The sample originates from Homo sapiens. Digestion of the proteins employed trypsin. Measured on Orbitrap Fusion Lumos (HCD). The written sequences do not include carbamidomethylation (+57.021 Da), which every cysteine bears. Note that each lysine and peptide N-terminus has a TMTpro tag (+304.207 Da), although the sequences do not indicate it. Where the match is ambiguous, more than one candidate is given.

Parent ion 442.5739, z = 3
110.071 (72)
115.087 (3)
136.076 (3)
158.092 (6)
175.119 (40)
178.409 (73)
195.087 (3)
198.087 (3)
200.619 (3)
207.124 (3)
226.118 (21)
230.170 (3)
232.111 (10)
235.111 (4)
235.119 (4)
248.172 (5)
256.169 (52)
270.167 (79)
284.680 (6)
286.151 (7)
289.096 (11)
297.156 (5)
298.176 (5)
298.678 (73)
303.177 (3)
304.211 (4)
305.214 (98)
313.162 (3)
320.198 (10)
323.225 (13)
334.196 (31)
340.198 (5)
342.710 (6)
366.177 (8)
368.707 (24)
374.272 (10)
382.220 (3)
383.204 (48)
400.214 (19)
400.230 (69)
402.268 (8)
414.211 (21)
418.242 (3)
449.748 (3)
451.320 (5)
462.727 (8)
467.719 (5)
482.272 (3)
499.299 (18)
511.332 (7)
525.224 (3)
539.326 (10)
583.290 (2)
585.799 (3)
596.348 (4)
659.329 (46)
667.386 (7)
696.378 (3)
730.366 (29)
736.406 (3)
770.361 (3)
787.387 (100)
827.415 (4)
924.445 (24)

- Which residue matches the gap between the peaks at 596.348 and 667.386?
  Here the gap is 71.038, a match for alanine (A) with its residue mass of 71.037.

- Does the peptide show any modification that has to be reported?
  No, none to report.

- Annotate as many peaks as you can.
  imm. H	110.071
y1-NH3	158.092
y1	175.119
int(HG)	195.087
y3(2+)	200.619
int(PQ)	226.118
b2(2+)	270.167
y2-NH3	286.151
int(GAC)	289.096
b3(2+)	298.678
y2	303.177
cleaved tag	305.214
b4(2+)	334.196
a1	374.272
y3-H2O	382.220
y3-NH3	383.204
y3	400.230
b1	402.268
b5(2+)	414.211
y8(2+)	462.727
y4-NH3	482.272
y4	499.299
a2	511.332
b2	539.326
b3	596.348
y5	659.329
b4	667.386
y6	730.366
y7-NH3	770.361
y7	787.387
b5	827.415
y8	924.445

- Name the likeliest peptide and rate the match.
  PHGACVPQR
ID confidence: 99%

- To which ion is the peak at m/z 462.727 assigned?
  m/z 462.727, ion y8(2+), the last 8 residues (HGACVPQR), charge 2+.

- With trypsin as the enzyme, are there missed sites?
  It has none.